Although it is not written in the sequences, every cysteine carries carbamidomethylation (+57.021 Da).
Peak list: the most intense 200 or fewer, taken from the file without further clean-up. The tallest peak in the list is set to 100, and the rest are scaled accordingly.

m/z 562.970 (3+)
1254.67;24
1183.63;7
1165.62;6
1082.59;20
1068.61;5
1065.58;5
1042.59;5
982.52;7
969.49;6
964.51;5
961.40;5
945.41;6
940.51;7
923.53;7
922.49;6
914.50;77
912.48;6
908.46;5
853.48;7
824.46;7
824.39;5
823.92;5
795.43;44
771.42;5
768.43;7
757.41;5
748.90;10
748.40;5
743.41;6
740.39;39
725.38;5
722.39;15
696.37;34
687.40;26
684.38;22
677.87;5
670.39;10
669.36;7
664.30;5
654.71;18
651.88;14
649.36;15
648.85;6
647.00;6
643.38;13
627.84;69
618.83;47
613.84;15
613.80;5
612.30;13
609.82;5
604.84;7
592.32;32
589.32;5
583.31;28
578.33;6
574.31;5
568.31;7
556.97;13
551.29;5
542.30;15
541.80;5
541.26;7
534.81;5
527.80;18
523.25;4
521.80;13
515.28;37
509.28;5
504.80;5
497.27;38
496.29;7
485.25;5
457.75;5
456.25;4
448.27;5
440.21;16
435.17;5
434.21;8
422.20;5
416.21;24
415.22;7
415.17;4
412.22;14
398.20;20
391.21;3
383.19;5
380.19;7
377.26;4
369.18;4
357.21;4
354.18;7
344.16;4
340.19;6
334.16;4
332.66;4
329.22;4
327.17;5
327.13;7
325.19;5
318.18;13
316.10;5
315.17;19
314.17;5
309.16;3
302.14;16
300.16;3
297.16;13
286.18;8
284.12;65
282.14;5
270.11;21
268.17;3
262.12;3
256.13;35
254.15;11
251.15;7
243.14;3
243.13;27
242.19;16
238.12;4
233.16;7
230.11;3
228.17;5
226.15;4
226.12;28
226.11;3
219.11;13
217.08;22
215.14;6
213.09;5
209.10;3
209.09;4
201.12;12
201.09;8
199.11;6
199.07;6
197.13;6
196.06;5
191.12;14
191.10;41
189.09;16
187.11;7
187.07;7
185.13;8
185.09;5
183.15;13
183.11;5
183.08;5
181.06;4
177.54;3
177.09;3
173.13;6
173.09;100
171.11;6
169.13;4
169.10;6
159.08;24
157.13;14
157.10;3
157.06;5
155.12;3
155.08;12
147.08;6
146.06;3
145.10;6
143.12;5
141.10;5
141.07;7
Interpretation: ADKTVKGPDGLTALEAT
Probability: 99%
Mods: none
Chemical formula: C72H123N19O27
Monoisotopic mass: 1685.8836 Da
Bond coverage: 12 of 16
Measured neutral mass: 1685.888 Da
Residues the ladder does not order: A1-D2, G7-D9, A16-T17
Peaks accounted for:
int GL-CO 143.12
int GP 155.08
int AL-CO 157.13
a2 159.08
int GL 171.11
y2-H2O 173.09
int TV-CO 173.13
int EA-H2O 183.08
int TV-H2O 183.11
int PD-CO 185.09
int AL 185.13
b2 187.07
y2 191.10
int LT-H2O 197.13
int EA 201.09
int TV 201.12
int PD 213.09
int LT 215.14
int VK 228.17
int LE 243.13
int LTA-H2O 268.17
int GPD 270.11
int LTA 286.18
b3-H2O 297.16
y3-H2O 302.14
int ALE 314.17
b3 315.17
int GPDG 327.13
int KTV 329.22
int PDGL 383.19
b4-H2O 398.20
y4-H2O 415.22
b4 416.21
b10²⁺ 485.25
b5-H2O 497.27
b5 515.28
b11²⁺ 541.80
precursor-H2O³⁺ 556.97
b12-H2O²⁺ 583.31
b12²⁺ 592.32
b13-H2O²⁺ 618.83
b13²⁺ 627.84
b6 643.38
y14-H2O²⁺ 677.87
b14²⁺ 684.38
b15-NH3²⁺ 740.39
b15²⁺ 748.90
y8-H2O 757.41
b9 912.48
b10 969.49
b11 1082.59
b12-H2O 1165.62
b12 1183.63
b13 1254.67

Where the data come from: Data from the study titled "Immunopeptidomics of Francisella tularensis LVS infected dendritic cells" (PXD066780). No protease was used to prepare these peptides. Mass spectrometer: Q Exactive.